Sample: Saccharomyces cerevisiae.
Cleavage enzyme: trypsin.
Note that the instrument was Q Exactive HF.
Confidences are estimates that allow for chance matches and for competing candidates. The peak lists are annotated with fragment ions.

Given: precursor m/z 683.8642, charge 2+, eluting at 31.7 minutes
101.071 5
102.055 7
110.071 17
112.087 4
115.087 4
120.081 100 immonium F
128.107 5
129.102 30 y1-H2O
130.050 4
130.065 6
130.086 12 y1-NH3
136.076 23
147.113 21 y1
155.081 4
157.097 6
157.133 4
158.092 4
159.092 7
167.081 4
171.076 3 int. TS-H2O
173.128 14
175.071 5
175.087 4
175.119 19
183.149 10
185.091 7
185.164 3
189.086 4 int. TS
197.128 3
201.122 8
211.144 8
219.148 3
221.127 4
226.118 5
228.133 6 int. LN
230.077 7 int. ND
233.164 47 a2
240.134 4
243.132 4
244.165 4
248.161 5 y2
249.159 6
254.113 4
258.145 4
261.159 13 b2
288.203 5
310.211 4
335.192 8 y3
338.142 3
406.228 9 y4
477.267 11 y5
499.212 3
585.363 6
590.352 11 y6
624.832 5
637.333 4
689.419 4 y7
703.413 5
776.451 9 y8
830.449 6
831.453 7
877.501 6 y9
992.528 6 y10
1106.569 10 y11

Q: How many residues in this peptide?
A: 13 residues long.

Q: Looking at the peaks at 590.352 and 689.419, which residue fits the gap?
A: They sit 99.067 apart, and that matches valine (V) (residue mass 99.068).

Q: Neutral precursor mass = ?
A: A neutral mass of 1365.714 Da follows from (m/z − 1.00728) × 2.

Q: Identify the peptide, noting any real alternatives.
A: FLNDTSVLAASTK (confidence 99%)

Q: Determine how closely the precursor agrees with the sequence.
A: Error in ppm: -0.1 (calculated m/z 683.8643).

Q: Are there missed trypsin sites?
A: None were missed.